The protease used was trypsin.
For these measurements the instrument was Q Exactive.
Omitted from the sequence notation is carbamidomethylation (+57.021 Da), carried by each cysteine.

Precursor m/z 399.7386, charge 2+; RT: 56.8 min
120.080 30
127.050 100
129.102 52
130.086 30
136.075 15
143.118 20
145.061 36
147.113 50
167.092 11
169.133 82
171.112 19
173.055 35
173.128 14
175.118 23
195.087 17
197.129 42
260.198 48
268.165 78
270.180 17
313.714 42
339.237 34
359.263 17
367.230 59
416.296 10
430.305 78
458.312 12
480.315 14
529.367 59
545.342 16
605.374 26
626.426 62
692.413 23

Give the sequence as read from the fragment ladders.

The precursor appears at m/z 399.7386 with charge 2+; its neutral mass is 797.463 Da.

Reading from the C-terminal end, the y series starts at water plus a proton (19.018):
y1 147.113: +128.095 = K
y2 260.198: +113.085 = L/I
y3 359.263: +99.065 = V
y4 430.305: +71.042 = A
y5 529.367: +99.062 = V
y6 626.426: +97.059 = P
MH+ - last y ion: 172.04 = a gap, perhaps D + G

The steps fix [gap 172.04]PVAVLK, where a mass stands for residues that they leave open. L stands for leucine or isoleucine, which have the same mass.

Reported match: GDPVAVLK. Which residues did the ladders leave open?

GD accounts for the 172.04 gap (calc. 172.048).
Calculated mass 797.465 Da; observed 797.463 Da.

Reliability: very high, 99%
Assigned peaks: 129.102 [y(1)-H2O], 130.086 [y(1)-NH3], 145.061 [a(2)], 147.113 [y(1)], 173.055 [b(2)], 260.198 [y(2)], 268.165 [internal PVA], 270.180 [internal VAV], 313.714 [y(6)++], 359.263 [y(3)], 367.230 [internal PVAV], 430.305 [y(4)], 480.315 [internal PVAVL], 529.367 [y(5)], 626.426 [y(6)]